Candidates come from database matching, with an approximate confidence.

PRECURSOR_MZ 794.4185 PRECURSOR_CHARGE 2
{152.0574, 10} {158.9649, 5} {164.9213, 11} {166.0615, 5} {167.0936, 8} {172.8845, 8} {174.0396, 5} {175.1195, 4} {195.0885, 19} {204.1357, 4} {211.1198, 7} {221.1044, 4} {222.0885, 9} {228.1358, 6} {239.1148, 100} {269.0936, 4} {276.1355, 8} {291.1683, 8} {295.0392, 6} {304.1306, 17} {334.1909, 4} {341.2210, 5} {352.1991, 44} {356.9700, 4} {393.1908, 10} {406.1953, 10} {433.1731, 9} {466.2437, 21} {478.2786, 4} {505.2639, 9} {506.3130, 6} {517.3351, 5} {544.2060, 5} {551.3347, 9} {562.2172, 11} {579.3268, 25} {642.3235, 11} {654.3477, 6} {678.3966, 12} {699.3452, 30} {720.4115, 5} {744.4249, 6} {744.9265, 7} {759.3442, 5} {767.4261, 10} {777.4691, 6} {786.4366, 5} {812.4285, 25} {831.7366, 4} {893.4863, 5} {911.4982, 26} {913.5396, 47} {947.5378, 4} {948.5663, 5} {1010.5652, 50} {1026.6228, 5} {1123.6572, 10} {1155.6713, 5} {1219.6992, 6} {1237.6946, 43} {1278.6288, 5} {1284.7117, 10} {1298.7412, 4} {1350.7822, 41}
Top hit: TW(ox)EEIPALDKELK, probability 40%
Measured neutral mass: 1586.822 Da
Fragment matches: a2 (276.14) | b2 (304.13) | b3 (433.17) | y4 (517.34) | b4-H2O (544.21) | b4 (562.22) | y8 (913.54) | y9 (1026.62) | y10 (1155.67) | y11 (1284.71)

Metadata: The sample was taken from Homo sapiens. The study searches for proteins that bind cFeimin in human skeletal muscle cells. Flag-tagged cFeimin was overexpressed by adenoviral infection in HSkMC cells, pulled down with anti-Flag beads after 48 h of differentiation, and two SDS-PAGE gel regions were analysed by mass spectrometry. Conditions of this sample: strain: HSkMC; material: skeletal muscle cells; genotype: overexpression of Flag-tagged cFeimin; treatment: adenoviral infection; bait Flag-cFeimin; time: 48 h differentiation; extract: anti-Flag (DYKDDDK) agarose pull-down; fraction: gel region 50-75 kDa. The digesting enzyme was trypsin. These are HCD spectra acquired on Orbitrap Fusion.